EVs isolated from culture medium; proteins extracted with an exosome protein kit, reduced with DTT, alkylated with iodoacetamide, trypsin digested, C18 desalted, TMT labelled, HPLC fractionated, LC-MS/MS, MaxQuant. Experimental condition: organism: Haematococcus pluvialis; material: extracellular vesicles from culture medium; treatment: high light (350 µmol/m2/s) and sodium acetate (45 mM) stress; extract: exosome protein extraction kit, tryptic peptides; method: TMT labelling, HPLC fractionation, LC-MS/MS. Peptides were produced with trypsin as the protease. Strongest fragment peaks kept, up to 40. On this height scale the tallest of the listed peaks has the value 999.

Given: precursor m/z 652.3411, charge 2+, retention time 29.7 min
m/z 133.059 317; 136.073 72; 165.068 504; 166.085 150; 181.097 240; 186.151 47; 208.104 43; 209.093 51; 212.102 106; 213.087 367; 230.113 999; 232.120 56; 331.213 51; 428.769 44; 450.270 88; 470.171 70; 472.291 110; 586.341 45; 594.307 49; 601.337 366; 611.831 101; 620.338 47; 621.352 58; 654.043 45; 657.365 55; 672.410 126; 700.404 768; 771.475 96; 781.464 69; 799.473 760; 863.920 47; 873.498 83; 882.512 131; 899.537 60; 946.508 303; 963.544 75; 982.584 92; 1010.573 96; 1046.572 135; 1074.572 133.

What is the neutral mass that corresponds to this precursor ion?
1302.668 Da, found by subtracting 1.00728 from the m/z and multiplying the difference by 2.

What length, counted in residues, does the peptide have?
The peptide has 9 residues.

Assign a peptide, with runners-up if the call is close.
[+229.1629]-EIEVVM[+15.9949]QPN
Confidence: confident, 99%

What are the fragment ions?
133.059 -> y1, 230.113 -> y2, 472.291 -> b2, 601.337 -> b3, 700.404 -> b4, 799.473 -> b5, 946.508 -> b6, 1074.572 -> b7, 212.102 -> y2-H2O, 213.087 -> y2-NH3, 781.464 -> b5-H2O, 882.512 -> b6-CH4SO, 1010.573 -> b7-CH4SO, 331.213 -> a1, 672.410 -> a4, 771.475 -> a5, 1046.572 -> a7, 620.338 -> p-CH4SO^2

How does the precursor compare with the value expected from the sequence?
Compared with the calculated m/z (652.3419), the error amounts to -1.2 ppm.

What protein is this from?
Trypsin family (HaLaN_00609, A0A699Y9M7, Haematococcus lacustris), residues 334 to 342.

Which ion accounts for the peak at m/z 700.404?
Ion b4 is the peak at m/z 700.404: the first 4 residues (EIEV), charge 1+.